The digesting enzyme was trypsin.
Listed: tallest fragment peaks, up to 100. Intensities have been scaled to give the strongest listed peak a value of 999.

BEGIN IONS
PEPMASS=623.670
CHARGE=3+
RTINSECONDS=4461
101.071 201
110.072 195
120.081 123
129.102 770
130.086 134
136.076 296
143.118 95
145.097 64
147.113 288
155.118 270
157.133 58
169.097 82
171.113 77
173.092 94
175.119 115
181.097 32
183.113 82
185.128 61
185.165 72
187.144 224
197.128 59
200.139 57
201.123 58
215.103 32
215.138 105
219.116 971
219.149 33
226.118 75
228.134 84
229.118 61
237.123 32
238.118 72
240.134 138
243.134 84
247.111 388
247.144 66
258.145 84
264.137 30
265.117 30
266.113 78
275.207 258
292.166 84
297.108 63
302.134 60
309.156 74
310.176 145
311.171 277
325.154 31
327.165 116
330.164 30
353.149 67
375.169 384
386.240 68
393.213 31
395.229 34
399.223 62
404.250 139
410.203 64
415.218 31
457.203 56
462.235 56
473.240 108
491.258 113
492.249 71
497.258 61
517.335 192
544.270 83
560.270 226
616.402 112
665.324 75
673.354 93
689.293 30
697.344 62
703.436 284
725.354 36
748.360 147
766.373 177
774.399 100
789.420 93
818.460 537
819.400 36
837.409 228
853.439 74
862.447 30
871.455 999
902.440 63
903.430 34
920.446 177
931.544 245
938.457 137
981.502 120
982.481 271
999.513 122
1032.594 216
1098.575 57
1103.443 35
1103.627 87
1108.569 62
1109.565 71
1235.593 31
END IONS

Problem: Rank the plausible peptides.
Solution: {"KYTASGGTATLDSVIEKK": 0.99}

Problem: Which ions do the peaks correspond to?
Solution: y1 = 147.113; y2 = 275.207; y3 = 404.250; y4 = 517.335; y5 = 616.402; y6 = 703.436; y7 = 818.460; y8 = 931.544; y9 = 1032.594; y10 = 1103.627; y16^2+ = 789.420; b2 = 292.166; b3 = 393.213; b7 = 665.324; b8 = 766.373; b9 = 837.409; b10 = 938.457; y1-H2O = 129.102; y1-NH3 = 130.086; y3-H2O = 386.240; y17-NH3^2+ = 862.447; b8-H2O = 748.360; b9-H2O = 819.400; b9-H2O^2+ = 410.203; b10-H2O = 920.446; b13-H2O = 1235.593; b17-NH3^2+ = 853.439; internal-DSV = 302.134; internal-TLD = 330.164; internal-LDSV = 415.218; imm Y = 136.076

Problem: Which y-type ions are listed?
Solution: y1, y2, y3, y4, y5, y6, y7, y8, y9, y10 and y16.

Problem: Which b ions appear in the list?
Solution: b2, b3, b7, b8, b9 and b10.